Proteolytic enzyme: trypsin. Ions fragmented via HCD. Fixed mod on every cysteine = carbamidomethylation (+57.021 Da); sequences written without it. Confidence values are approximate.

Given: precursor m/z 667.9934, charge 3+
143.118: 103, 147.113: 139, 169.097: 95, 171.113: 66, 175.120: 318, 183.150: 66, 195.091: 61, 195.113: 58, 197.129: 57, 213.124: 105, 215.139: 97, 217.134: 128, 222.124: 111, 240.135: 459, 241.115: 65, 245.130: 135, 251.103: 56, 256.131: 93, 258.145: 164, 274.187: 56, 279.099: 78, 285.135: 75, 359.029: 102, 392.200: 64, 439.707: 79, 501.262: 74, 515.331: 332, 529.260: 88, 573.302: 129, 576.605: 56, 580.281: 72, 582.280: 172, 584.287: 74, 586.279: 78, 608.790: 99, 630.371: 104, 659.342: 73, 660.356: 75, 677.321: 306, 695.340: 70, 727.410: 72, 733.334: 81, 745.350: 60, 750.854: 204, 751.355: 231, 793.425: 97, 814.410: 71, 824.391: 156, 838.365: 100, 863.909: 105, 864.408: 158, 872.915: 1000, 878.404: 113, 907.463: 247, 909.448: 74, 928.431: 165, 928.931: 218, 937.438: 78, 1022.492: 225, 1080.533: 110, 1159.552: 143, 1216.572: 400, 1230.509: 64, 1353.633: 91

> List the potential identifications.
KEPFFHGHDNYDQLVR
How sure: very strong
Next best: -

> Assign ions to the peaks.
b3-H2O++ 169.097
y1+ 175.120
internal PF-CO 217.134
b2-H2O+ 240.135
internal PF 245.130
internal YD-CO 251.103
b2+ 258.145
y2+ 274.187
internal YD 279.099
internal FH 285.135
internal PFF 392.200
y4+ 515.331
internal PFFH 529.260
y9++ 580.281
y14+++ 582.280
internal PFFHG 586.279
y10++ 608.790
y11++ 677.321
y12++ 750.854
y12++ 13C 751.355
y6+ 793.425
y13++ 824.391
y14-H2O++ 863.909
y14-NH3++ 864.408
y14++ 872.915
y7+ 907.463
y15-H2O++ 928.431
y15-NH3++ 928.931
y15++ 937.438
y8+ 1022.492
y9+ 1159.552
y10+ 1216.572
y11+ 1353.633